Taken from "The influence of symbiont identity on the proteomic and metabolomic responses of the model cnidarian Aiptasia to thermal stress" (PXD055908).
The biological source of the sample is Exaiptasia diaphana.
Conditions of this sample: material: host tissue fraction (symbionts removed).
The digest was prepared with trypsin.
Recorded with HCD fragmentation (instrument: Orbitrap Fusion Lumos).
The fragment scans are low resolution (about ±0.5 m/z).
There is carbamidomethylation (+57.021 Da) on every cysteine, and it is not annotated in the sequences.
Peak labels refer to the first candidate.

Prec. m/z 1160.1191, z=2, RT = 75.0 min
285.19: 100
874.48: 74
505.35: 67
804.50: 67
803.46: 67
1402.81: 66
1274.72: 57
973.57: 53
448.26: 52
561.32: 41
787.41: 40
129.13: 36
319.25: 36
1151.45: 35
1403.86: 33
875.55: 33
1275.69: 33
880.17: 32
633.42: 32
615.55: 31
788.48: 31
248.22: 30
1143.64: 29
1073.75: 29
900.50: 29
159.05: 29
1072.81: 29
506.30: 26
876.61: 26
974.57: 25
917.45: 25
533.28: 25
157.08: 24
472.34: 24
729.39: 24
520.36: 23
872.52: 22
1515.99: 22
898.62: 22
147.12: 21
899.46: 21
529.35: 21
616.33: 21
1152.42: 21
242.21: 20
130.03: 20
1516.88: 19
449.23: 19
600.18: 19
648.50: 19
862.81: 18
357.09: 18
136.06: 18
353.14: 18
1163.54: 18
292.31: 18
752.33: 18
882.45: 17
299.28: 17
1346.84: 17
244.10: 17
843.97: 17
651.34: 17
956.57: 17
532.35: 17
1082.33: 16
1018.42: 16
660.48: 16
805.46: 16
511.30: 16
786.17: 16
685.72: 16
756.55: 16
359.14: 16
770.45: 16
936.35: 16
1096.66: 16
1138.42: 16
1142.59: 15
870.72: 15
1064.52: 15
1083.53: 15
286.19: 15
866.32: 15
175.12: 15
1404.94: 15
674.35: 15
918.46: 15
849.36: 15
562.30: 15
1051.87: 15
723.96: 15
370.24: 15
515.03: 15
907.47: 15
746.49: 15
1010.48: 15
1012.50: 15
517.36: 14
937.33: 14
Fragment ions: 147.12 y1 +K, 248.22 y2 +T, 319.25 y3 +A, 505.35 y4 +W, 633.42 y5 +Q, 746.49 y6 +L, 803.46 y7 +G, 874.48 y8 +A, 973.57 y9 +V, 1274.72 y12 +DSV, 1402.81 y13 +K, 1515.99 y14 +I, 880.17 y16++ +NE, 1082.33 y19++ +QYL, 157.08 b2 +GV, 285.19 b3 +Q, 448.26 b4 +Y, 561.32 b5 +L, 804.50 b7 +NE, 917.45 b8 +I, 1346.84 b12, 729.39 y6-NH3, 956.57 y9-NH3, 900.50 b8-NH3, 1142.59 b10-H2O, 1143.64 b10-NH3, 129.13 a2, 533.28 a5, 787.41 b7-NH3 or b15++, 1151.45 parent-H2O++, 136.06 Imm-Y, 159.05 Imm-W, 449.23 b4 13C, 506.30 y4 13C, 562.30 b5 13C, 805.46 b7 13C, 875.55 y8 13C, 918.46 b8 13C, 974.57 y9 13C, 1275.69 y12 13C, 1403.86 y13 13C
Candidate: GVQYLNEIKDSVVAGLQWATK
Est. probability: 99%
Monoisotopic mass: 2318.2270 Da
Error: -1.5 ppm
Intensity explained: 57%
Bonds covered: 16 of 20
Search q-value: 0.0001
From protein: Tr-type G domain-containing protein (A0A913XE96)
Protein positions: 651-671
Organism: Exaiptasia diaphana
Precursor neutral mass: 2318.224 Da
Order taken from the database: G1-V2, N6-E7, D10-V12